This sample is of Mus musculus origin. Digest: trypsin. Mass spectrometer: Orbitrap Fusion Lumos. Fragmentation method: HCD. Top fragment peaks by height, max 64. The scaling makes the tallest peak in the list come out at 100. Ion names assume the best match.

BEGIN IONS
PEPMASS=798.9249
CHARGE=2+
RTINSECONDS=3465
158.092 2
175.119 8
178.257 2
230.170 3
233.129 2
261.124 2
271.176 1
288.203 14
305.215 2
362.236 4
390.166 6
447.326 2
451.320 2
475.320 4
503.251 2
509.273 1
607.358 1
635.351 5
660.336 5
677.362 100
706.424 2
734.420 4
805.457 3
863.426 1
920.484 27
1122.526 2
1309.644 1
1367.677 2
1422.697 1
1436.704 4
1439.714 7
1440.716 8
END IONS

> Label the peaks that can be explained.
{"y1 +R": 175.12, "y2 +I": 288.20, "y5 +PYE": 677.36, "y7 +AD": 863.43, "y9 +C[+57.0215]V": 1122.53, "b1 +[+304.2071]-G": 362.24, "b2 +I": 475.32, "b3 +C[+57.0215]": 635.35, "b4 +V": 734.42, "b5 +A": 805.46, "b6 +D": 920.48, "b9 +PYE": 1309.64, "y1-NH3": 158.09, "y2-NH3": 271.18, "y5-NH3": 660.34, "a2": 447.33, "a3": 607.36, "a4": 706.42, "int PY-CO": 233.13, "int PY": 261.12, "int PYE": 390.17, "int PYEI": 503.25, "tag ion": 305.22}

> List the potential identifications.
[+304.2071]-GIC[+57.0215]VADPYEIR
Reliability: high

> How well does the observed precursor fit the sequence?
Error +3.1 ppm vs. calculated m/z 798.9224.

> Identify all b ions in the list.
b1, b2, b3, b4, b5, b6 and b9.

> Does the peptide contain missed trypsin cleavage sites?
No missed sites.

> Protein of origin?
Complement C3 (C3, P01027), residues 814 to 824.